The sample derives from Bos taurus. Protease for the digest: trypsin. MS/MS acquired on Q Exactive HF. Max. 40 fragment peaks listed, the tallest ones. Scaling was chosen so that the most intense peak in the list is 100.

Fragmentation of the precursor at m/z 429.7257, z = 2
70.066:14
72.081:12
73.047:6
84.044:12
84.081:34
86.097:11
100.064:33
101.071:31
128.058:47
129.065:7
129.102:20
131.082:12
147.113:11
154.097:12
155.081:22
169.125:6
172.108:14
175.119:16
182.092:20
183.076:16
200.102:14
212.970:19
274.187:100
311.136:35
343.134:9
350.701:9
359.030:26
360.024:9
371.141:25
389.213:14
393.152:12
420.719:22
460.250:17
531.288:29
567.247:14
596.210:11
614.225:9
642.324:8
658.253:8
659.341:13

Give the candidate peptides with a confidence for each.
  QAQAADVR - 99%

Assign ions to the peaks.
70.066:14 n/a
72.081:12 immonium V
73.047:6 n/a
84.044:12 immonium Q-NH3
84.081:34 n/a
86.097:11 n/a
100.064:33 n/a
101.071:31 a1
128.058:47 n/a
129.065:7 n/a
129.102:20 n/a
131.082:12 n/a
147.113:11 n/a
154.097:12 n/a
155.081:22 n/a
169.125:6 n/a
172.108:14 a2
175.119:16 y1
182.092:20 b2-H2O
183.076:16 b2-NH3
200.102:14 b2
212.970:19 n/a
274.187:100 y2
311.136:35 b3-NH3
343.134:9 n/a
350.701:9 n/a
359.030:26 n/a
360.024:9 n/a
371.141:25 n/a
389.213:14 y3
393.152:12 n/a
420.719:22 parent-H2O 2+
460.250:17 y4
531.288:29 y5
567.247:14 b6-H2O
596.210:11 n/a
614.225:9 n/a
642.324:8 y6-NH3
658.253:8 n/a
659.341:13 y6

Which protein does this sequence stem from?
Breast cancer anti-estrogen resistance protein 1 (BCAR1, Q29RQ6), residues 818 to 825.

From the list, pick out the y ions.
y1, y2, y3, y4, y5 and y6.

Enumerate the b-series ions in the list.
b2.